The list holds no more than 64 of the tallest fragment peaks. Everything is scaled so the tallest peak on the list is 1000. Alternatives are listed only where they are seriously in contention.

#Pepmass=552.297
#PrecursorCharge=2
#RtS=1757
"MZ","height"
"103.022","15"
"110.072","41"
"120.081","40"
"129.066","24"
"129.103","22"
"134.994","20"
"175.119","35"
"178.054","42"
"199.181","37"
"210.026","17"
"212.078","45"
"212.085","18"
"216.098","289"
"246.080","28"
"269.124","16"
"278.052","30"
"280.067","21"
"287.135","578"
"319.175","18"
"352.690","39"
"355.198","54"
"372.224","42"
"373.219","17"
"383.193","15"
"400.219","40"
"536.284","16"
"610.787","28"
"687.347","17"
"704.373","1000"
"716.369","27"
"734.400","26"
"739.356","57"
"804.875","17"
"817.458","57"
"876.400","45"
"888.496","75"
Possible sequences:
- TNAIPAYPTR, probability 99%
PTMs: none
Monoisotopic mass: 1102.5771 Da
From protein: E3 ubiquitin-protein ligase ZNRF3 (ZNRF3, Q9ULT6)
Taxon: Homo sapiens
Order not shown by the fragments: T1-N2, P5-A6, P8-T9
Labelled peaks: 175.119 y1, 373.219 y3, 536.284 y4, 704.373 y6, 352.690 y6 2+, 817.458 y7, 888.496 y8, 216.098 b2, 287.135 b3, 400.219 b4, 687.347 y6-NH3, 269.124 b3-H2O, 383.193 b4-NH3, 372.224 a4

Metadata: This one is from Homo sapiens. Sample conditions: strain: U2OS; material: cells; method: Q Exactive HF; fraction: F3. The digestion used trypsin. The fragments were produced by HCD.